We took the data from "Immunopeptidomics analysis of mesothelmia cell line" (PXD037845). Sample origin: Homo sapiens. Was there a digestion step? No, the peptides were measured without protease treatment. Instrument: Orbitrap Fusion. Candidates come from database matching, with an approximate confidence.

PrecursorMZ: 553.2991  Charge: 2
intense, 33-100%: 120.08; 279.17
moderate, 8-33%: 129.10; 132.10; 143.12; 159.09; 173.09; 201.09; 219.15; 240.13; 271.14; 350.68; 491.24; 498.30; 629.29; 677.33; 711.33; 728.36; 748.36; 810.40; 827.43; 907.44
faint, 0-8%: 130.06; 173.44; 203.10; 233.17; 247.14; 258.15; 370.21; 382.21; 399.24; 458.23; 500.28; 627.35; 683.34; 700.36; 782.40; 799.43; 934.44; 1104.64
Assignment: AEEKNGVVFI [99%]
PTMs: none
Precursor error: +1.9 ppm
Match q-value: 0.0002
Protein: Dermatan-sulfate epimerase (DSE, Q9UL01)
Species: Homo sapiens
Marked peaks:
120.08	imm. F
132.10	y(1)
173.09	a(2)
201.09	b(2)
219.15	int. VF-CO
240.13	int. EK-H2O
247.14	int. VF
258.15	int. EK
271.14	int. NGV
279.17	y(2)
370.21	int. NGVV
399.24	int. KNGV
458.23	b(4)
629.29	b(6)
700.36	a(7)
711.33	b(7)-NH3
728.36	b(7)
799.43	a(8)
810.40	b(8)-NH3
827.43	b(8)